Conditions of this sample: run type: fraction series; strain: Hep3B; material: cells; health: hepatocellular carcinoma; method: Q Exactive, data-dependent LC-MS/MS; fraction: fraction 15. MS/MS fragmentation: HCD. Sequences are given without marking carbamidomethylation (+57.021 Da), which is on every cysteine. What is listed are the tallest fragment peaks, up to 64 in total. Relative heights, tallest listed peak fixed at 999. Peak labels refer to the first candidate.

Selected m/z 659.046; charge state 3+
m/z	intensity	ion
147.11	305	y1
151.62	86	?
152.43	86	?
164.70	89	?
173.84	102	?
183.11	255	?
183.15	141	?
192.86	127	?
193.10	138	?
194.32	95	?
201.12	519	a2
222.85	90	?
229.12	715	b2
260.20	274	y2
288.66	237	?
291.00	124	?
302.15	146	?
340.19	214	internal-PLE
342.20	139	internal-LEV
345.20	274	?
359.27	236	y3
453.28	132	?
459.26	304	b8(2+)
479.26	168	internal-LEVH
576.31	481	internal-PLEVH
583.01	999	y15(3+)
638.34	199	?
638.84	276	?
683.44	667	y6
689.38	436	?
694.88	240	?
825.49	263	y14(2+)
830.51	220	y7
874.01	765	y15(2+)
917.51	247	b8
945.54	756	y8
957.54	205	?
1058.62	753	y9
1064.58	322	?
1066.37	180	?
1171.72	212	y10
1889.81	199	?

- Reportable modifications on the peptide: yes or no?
  None.

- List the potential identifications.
  LDPLEVHLLDFPNIVIK, 99%